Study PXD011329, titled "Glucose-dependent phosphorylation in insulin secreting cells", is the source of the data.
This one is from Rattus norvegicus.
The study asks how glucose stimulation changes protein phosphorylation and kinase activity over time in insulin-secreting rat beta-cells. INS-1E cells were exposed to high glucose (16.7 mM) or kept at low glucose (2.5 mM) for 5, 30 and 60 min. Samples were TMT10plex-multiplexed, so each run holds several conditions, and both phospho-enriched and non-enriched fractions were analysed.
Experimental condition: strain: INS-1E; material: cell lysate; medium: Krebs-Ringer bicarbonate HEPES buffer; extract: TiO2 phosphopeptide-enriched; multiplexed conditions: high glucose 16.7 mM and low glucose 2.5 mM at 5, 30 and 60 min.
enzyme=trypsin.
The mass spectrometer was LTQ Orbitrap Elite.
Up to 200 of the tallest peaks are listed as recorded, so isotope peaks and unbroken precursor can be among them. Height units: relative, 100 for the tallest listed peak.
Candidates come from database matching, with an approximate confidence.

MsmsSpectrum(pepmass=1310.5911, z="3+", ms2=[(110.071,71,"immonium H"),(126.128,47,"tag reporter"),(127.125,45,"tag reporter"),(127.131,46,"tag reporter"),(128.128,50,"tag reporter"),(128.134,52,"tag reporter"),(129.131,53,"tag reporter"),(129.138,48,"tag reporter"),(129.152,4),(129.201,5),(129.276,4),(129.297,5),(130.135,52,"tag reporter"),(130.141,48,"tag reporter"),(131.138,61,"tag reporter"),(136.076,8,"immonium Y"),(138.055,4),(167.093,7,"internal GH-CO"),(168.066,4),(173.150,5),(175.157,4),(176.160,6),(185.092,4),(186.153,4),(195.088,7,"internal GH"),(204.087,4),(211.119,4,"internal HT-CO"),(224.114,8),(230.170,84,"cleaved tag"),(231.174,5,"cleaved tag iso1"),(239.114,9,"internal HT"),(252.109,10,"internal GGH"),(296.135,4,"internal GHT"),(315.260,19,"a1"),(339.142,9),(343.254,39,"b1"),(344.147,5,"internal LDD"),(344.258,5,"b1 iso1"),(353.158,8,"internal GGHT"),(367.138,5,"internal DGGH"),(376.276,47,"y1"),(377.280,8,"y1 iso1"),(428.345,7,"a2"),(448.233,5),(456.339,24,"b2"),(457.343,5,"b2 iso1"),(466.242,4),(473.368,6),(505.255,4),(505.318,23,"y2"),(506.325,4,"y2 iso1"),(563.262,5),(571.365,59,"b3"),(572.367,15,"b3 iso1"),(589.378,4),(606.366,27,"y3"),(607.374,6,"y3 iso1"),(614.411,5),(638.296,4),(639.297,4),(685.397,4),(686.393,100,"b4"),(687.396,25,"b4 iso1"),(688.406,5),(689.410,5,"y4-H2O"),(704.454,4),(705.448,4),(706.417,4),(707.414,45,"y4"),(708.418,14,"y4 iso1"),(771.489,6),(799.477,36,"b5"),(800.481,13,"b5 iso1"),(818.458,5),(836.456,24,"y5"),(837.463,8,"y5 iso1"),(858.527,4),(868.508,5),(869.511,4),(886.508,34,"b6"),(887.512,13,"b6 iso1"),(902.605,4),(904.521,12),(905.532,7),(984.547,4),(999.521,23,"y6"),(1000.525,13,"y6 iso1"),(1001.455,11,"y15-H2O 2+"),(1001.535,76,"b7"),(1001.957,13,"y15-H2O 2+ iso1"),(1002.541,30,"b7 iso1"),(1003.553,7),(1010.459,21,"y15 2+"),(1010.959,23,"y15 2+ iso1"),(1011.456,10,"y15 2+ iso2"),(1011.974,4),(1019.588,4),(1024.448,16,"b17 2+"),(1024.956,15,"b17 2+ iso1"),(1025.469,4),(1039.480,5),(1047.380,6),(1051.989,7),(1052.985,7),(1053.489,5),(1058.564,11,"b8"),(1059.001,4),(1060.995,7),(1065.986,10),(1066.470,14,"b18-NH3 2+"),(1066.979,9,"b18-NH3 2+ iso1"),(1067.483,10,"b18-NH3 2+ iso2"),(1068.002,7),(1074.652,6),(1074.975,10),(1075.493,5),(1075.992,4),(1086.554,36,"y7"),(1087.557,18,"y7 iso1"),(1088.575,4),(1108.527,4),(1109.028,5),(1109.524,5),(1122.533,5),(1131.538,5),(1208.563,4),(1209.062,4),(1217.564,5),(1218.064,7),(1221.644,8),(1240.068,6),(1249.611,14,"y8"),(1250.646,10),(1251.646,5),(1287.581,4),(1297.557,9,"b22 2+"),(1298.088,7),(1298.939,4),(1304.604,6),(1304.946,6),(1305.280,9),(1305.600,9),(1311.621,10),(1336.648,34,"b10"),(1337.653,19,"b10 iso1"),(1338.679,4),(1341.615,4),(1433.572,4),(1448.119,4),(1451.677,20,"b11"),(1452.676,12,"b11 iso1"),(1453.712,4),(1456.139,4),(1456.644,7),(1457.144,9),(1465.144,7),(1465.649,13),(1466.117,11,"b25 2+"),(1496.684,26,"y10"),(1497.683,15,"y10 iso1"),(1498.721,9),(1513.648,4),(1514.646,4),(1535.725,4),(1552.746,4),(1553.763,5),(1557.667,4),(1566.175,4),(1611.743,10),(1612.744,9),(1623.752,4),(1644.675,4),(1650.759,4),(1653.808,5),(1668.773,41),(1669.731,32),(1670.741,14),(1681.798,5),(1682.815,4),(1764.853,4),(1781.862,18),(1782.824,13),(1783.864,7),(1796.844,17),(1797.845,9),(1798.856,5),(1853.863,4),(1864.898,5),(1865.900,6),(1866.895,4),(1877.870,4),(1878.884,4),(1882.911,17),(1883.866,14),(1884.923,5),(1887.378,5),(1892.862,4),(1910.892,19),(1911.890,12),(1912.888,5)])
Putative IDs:
- [+229.1629]-LLDDISN[+0.9840]GYDDTEDGGHTLGDC[+57.0215]SYSYETTEK[+229.1629] [near certain, 99%]
Molecular formula: C160[13C]8H251N37[15N]2O67S
Theoretical neutral mass: 3928.7362 Da
Intensity explained: 69%
Bond coverage: 22 of 30
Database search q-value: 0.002
Source protein: Microtubule-associated protein 1B (Map1b, P15205)
Taxon: Rattus norvegicus
Measured neutral mass: 3928.751 Da